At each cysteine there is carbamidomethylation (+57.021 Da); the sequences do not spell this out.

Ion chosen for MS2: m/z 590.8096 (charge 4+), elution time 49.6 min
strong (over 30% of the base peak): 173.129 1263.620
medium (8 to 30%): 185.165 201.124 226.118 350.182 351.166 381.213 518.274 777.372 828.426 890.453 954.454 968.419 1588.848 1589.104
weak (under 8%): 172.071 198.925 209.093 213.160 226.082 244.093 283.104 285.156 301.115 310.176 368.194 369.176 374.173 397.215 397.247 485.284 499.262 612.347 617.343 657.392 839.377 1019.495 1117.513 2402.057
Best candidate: TVENGIQINKPFELCVHAYK - good
Modified residues: only the fixed ones
Elemental formula: C106H166N28O31S
Monoisotopic mass: 2359.1995 Da
Precursor error: +4.2 ppm
Cleavages seen: 9 of 19
Observed mass: 2359.209 Da
Ions assigned: internal NG 172.07; a_2 173.13; b_2 201.12; internal EN-H2O 226.08; internal EN 244.09; internal ENG-H2O 283.10; internal NGI 285.16; internal ENG 301.12; y_2 310.18; internal PFE 374.17; y_3 381.21; y_4 518.27; y_5 617.34; y_6 777.37; y_7 890.45; y_8 1019.50; y_10 1263.62

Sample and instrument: The analysed material came from Schistosoma mansoni. Experimental condition: material: esophageal fragment; time: adult, 45 days after mouse infection. The peptides result from digestion with trypsin.